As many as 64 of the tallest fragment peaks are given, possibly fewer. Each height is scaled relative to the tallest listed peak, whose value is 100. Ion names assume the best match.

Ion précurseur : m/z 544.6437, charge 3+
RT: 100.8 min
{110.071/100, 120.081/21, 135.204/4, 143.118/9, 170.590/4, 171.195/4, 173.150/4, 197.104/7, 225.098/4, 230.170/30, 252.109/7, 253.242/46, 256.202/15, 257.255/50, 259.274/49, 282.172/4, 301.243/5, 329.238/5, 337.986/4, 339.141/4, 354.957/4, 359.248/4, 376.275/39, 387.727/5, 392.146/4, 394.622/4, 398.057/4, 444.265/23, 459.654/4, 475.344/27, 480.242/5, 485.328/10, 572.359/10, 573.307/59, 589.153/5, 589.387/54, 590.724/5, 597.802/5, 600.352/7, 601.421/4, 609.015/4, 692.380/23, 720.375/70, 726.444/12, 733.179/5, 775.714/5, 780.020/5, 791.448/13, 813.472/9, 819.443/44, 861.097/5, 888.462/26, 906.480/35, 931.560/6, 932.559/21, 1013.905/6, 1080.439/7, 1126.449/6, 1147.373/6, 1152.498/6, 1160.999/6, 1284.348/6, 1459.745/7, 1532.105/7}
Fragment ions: 376.275: y_1 | 475.344: y_2 | 589.387: y_3 | 726.444: y_4 | 813.472: y_5 | 329.238: b_1 | 444.265: b_2 | 573.307: b_3 | 720.375: b_4 | 819.443: b_5 | 906.480: b_6 | 359.248: y_1-NH3 | 572.359: y_3-NH3 | 888.462: b_6-H2O | 301.243: a_1 | 692.380: a_4 | 791.448: a_5 | 197.104: internal-SH-CO | 225.098: internal-SH | 252.109: internal-HN | 339.141: internal-SHN | 392.146: internal-DEF | 110.071: imm. H | 120.081: imm. F | 230.170: tag ion
Suggested sequence: [TMT6plex]-VDEFVSHNVK[TMT6plex]
ID confidence: 99%
Modified residues: a TMT 6/10/11-plex tag on the N-terminus and a TMT 6/10/11-plex tag on K10
Elemental formula: C68[13C]8H120N16[15N]2O21
Calculated mass: 1630.9085 Da
Precursor error: +0.5 ppm
Share of listed intensity explained: 64%
Bond coverage: 9 of 9
Measured neutral mass: 1630.909 Da

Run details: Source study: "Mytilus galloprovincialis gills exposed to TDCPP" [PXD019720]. The sample was prepared from Mytilus galloprovincialis. Digest: trypsin. The instrument was LTQ Orbitrap Elite.